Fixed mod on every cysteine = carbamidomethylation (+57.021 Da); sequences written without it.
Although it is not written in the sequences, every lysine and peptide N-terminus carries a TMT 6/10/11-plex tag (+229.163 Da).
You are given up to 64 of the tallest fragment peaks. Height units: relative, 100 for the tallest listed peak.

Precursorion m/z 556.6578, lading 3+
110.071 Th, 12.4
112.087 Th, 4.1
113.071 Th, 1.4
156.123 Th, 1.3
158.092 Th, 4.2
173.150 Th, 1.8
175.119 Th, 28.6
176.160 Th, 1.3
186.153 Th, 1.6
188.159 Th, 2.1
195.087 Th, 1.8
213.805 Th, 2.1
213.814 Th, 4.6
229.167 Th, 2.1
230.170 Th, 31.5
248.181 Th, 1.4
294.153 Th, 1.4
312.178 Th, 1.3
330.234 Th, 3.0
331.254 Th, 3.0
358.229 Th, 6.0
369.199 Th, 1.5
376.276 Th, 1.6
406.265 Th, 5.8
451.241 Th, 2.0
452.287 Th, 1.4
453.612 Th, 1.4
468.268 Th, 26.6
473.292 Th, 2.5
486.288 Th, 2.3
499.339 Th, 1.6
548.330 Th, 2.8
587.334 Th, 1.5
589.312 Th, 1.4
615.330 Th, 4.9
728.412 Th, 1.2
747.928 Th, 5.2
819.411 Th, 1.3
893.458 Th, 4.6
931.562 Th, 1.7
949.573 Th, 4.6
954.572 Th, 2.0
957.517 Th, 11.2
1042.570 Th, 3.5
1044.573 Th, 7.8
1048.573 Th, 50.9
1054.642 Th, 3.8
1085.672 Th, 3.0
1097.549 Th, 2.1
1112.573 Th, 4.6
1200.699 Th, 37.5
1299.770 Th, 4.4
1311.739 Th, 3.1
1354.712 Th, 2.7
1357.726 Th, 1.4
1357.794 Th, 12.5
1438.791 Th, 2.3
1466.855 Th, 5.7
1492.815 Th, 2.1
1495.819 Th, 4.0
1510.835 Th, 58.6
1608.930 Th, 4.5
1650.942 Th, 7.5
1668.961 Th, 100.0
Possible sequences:
1) QQELKDVGHR [0.99]
PTMs: only the fixed ones | Elemental formula: C66[13C]8H124N20[15N]2O21 | Theoretical neutral mass: 1666.9520 Da | Explained intensity: 33% | Cleavages seen: 9 of 9 | Protein's organism: Homo sapiens
Explained peaks:
110.071 Th, 12.4 = immonium H
112.087 Th, 4.1 = immonium R-NH3
113.071 Th, 1.4 = unassigned
156.123 Th, 1.3 = unassigned
158.092 Th, 4.2 = y1-NH3
173.150 Th, 1.8 = unassigned
175.119 Th, 28.6 = y1
176.160 Th, 1.3 = unassigned
186.153 Th, 1.6 = unassigned
188.159 Th, 2.1 = unassigned
195.087 Th, 1.8 = unassigned
213.805 Th, 2.1 = unassigned
213.814 Th, 4.6 = unassigned
229.167 Th, 2.1 = unassigned
230.170 Th, 31.5 = tag ion
248.181 Th, 1.4 = unassigned
294.153 Th, 1.4 = unassigned
312.178 Th, 1.3 = y2
330.234 Th, 3.0 = a1
331.254 Th, 3.0 = unassigned
358.229 Th, 6.0 = b1
369.199 Th, 1.5 = y3
376.276 Th, 1.6 = unassigned
406.265 Th, 5.8 = unassigned
451.241 Th, 2.0 = y4-NH3
452.287 Th, 1.4 = unassigned
453.612 Th, 1.4 = unassigned
468.268 Th, 26.6 = y4
473.292 Th, 2.5 = unassigned
486.288 Th, 2.3 = b2
499.339 Th, 1.6 = unassigned
548.330 Th, 2.8 = unassigned
587.334 Th, 1.5 = a3
589.312 Th, 1.4 = unassigned
615.330 Th, 4.9 = b3
728.412 Th, 1.2 = b4
747.928 Th, 5.2 = unassigned
819.411 Th, 1.3 = unassigned
893.458 Th, 4.6 = unassigned
931.562 Th, 1.7 = unassigned
949.573 Th, 4.6 = unassigned
954.572 Th, 2.0 = unassigned
957.517 Th, 11.2 = unassigned
1042.570 Th, 3.5 = unassigned
1044.573 Th, 7.8 = unassigned
1048.573 Th, 50.9 = unassigned
1054.642 Th, 3.8 = unassigned
1085.672 Th, 3.0 = b5
1097.549 Th, 2.1 = unassigned
1112.573 Th, 4.6 = unassigned
1200.699 Th, 37.5 = b6
1299.770 Th, 4.4 = b7
1311.739 Th, 3.1 = unassigned
1354.712 Th, 2.7 = unassigned
1357.726 Th, 1.4 = unassigned
1357.794 Th, 12.5 = unassigned
1438.791 Th, 2.3 = unassigned
1466.855 Th, 5.7 = unassigned
1492.815 Th, 2.1 = unassigned
1495.819 Th, 4.0 = unassigned
1510.835 Th, 58.6 = unassigned
1608.930 Th, 4.5 = unassigned
1650.942 Th, 7.5 = unassigned
1668.961 Th, 100.0 = unassigned

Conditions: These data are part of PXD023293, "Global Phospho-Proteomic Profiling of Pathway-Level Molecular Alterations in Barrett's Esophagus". Sample origin: Homo sapiens. Experimental condition: material: esophageal biopsy; multiplexed: Barrett's esophagus, paired adjacent normal and non-Barrett's control biopsies. The digestion used trypsin. Instrument = Q Exactive HF-X. Charge deconvolution was applied to those fragments whose charge was readable.